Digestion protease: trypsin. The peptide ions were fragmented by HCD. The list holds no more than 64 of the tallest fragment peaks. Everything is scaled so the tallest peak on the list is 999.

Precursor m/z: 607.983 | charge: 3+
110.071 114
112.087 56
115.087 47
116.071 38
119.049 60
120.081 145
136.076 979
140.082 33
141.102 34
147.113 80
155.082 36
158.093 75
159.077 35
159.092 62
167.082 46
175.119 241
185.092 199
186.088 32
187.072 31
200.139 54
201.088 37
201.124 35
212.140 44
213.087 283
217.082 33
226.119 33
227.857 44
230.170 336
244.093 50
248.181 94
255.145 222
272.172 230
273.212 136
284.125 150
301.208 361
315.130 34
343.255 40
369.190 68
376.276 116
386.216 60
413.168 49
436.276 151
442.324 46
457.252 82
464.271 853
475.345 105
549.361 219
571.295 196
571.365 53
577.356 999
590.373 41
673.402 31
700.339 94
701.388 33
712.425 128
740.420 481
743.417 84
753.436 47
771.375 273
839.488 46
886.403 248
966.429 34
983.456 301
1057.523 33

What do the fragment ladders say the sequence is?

From precursor m/z 607.983 and charge 3+, the neutral mass comes to 1820.927 Da.

y-ion series, C-terminus onward, starting at 19.018 (water plus a proton):
y1 175.119: +156.101 = R
y2 272.172: +97.053 = P
y3 386.216: +114.044 = N
y4 457.252: +71.036 = A
y5 571.295: +114.043 = N
y6 700.339: +129.044 = E
y7 771.375: +71.036 = A
y8 886.403: +115.028 = D
y9 983.456: +97.053 = P
Spacing between the final y ion and MH+: 838.48 = an unassigned stretch

The b-ion series, read from the N-terminus, with a start of 1.007 (one proton):
b1 301.208: +300.201 = A with the terminal +229.16
b2 464.271: +163.063 = Y
b3 577.356: +113.085 = L/I
b4 740.420: +163.064 = Y
b5 839.488: +99.068 = V

Match = [+229.1629]-AYIYVPDAENANPR, mass (calc.) = 1820.926 Da. The ladders do not distinguish L from I.

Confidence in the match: very high
Fragment assignments:
577.356 b_3
136.076 Imm-Y
464.271 b_2
740.420 b_4
301.208 b_1
230.170 tag ion
983.456 y_9
213.087 int(PD)
771.375 y_7
886.403 y_8
175.119 y_1
272.172 y_2
255.145 y_2-NH3
549.361 a_3
185.092 int(PD-CO)
571.295 y_5
436.276 a_2
284.125 int(PDA)
273.212 a_1
712.425 a_4
700.339 y_6
457.252 y_4
158.093 y_1-NH3
369.190 y_3-NH3
386.216 y_3
112.087 Imm-R-NH3
244.093 int(EN)
413.168 int(PDAE)
839.488 b_5
201.088 int(AE)
159.077 int(DA-CO)
966.429 y_9-NH3
315.130 int(AEN)
186.088 int(NA)
187.072 int(DA)